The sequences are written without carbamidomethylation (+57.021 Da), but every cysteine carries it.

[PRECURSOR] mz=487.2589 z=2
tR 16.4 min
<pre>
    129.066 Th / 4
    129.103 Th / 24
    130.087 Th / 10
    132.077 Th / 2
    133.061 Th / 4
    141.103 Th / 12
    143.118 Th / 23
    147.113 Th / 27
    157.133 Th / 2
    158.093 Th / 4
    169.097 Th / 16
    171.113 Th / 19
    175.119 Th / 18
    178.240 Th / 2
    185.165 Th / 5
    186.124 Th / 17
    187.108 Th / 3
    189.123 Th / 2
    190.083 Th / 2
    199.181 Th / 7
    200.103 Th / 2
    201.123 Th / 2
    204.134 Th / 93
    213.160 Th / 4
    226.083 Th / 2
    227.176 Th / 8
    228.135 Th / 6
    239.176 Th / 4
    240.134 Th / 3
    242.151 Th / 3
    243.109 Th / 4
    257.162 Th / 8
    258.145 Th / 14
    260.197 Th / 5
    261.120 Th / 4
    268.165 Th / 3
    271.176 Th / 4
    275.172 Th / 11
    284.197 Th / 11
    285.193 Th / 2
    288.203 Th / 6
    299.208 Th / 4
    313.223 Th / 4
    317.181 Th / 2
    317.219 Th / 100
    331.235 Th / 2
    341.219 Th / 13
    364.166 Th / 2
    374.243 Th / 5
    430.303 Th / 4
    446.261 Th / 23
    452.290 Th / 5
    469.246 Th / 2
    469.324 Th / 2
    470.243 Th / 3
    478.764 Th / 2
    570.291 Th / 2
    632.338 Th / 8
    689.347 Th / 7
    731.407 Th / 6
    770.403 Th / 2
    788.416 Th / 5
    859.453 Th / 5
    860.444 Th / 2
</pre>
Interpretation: NQVSAEVAR
Confidence: 90%
PTMs: none
Formula: C39H68N14O15
Monoisotopic mass: 972.4989 Da
Precursor error: +4.5 ppm
Share of listed intensity explained: 7%
Backbone bonds with an ion: 3 of 8
Ions assigned:
<pre>
    129.066 Th / 4 <n/a>
    129.103 Th / 24 <n/a>
    130.087 Th / 10 <n/a>
    132.077 Th / 2 <n/a>
    133.061 Th / 4 <n/a>
    141.103 Th / 12 <n/a>
    143.118 Th / 23 <n/a>
    147.113 Th / 27 <n/a>
    157.133 Th / 2 <n/a>
    158.093 Th / 4 <y1-17>
    169.097 Th / 16 <n/a>
    171.113 Th / 19 <n/a>
    175.119 Th / 18 <y1>
    178.240 Th / 2 <n/a>
    185.165 Th / 5 <n/a>
    186.124 Th / 17 <n/a>
    187.108 Th / 3 <n/a>
    189.123 Th / 2 <n/a>
    190.083 Th / 2 <n/a>
    199.181 Th / 7 <n/a>
    200.103 Th / 2 <n/a>
    201.123 Th / 2 <n/a>
    204.134 Th / 93 <n/a>
    213.160 Th / 4 <n/a>
    226.083 Th / 2 <b2-17>
    227.176 Th / 8 <n/a>
    228.135 Th / 6 <n/a>
    239.176 Th / 4 <n/a>
    240.134 Th / 3 <n/a>
    242.151 Th / 3 <n/a>
    243.109 Th / 4 <b2>
    257.162 Th / 8 <n/a>
    258.145 Th / 14 <n/a>
    260.197 Th / 5 <n/a>
    261.120 Th / 4 <n/a>
    268.165 Th / 3 <n/a>
    271.176 Th / 4 <n/a>
    275.172 Th / 11 <n/a>
    284.197 Th / 11 <n/a>
    285.193 Th / 2 <n/a>
    288.203 Th / 6 <n/a>
    299.208 Th / 4 <n/a>
    313.223 Th / 4 <n/a>
    317.181 Th / 2 <n/a>
    317.219 Th / 100 <n/a>
    331.235 Th / 2 <n/a>
    341.219 Th / 13 <n/a>
    364.166 Th / 2 <n/a>
    374.243 Th / 5 <n/a>
    430.303 Th / 4 <n/a>
    446.261 Th / 23 <n/a>
    452.290 Th / 5 <n/a>
    469.246 Th / 2 <n/a>
    469.324 Th / 2 <n/a>
    470.243 Th / 3 <n/a>
    478.764 Th / 2 <n/a>
    570.291 Th / 2 <n/a>
    632.338 Th / 8 <y6>
    689.347 Th / 7 <n/a>
    731.407 Th / 6 <y7>
    770.403 Th / 2 <n/a>
    788.416 Th / 5 <n/a>
    859.453 Th / 5 <n/a>
    860.444 Th / 2 <n/a>
</pre>

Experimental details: Sample species: Moorella thermoacetica ATCC 39073. The peptides come from proteins digested with trypsin. Spectra were acquired by HCD fragmentation; the instrument was Orbitrap Fusion Lumos.